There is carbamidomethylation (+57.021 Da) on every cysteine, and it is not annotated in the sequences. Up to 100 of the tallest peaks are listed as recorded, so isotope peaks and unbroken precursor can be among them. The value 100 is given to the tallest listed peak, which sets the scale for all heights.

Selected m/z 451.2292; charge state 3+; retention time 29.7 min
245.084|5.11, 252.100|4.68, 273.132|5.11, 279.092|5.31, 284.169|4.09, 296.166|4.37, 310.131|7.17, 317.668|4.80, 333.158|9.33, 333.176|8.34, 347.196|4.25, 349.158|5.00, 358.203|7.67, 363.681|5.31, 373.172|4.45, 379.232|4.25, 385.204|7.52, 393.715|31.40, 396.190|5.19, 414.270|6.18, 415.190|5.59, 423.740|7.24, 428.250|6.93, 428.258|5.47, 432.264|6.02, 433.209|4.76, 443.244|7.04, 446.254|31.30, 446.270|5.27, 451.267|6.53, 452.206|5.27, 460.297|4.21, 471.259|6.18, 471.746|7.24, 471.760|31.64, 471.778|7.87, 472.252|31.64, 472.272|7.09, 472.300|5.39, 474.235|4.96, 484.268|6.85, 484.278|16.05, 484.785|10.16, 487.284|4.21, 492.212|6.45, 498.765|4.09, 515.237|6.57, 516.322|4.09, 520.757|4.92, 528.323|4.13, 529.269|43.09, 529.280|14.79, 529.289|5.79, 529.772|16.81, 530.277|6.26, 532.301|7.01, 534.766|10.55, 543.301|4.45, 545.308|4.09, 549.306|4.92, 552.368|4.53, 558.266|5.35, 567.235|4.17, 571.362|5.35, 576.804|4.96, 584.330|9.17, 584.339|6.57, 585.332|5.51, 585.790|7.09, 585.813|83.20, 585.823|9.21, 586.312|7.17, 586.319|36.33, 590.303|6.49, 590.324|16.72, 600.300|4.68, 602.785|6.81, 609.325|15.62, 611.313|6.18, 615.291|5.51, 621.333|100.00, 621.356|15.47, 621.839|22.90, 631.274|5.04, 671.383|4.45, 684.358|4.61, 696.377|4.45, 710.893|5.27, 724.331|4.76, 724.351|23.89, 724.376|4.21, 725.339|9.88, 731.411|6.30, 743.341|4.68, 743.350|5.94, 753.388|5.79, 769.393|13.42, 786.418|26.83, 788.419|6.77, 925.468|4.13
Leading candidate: IKADAEDYLGEK (prob. 0.90)
Modifications: none | Explained intensity: 10% | Bonds covered: 5 of 11 | Species: Candidatus Lokiarchaeum | Measured neutral mass: 1350.666 Da
What each peak is: 333.176 = y3, 428.250 = b4, 446.254 = y4, 609.325 = y5, 724.351 = y6, 725.339 = b7-18, 743.350 = b7

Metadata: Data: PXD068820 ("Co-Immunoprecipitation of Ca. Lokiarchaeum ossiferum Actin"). The sample originates from Candidatus Lokiarchaeum ossiferum. Experimental condition: material: formaldehyde-crosslinked cell lysate; treatment: anti-Lokiactin antibody pull-down; extract: immunoprecipitation, on-bead digest. The protease used was trypsin. Which instrument? timsTOF HT.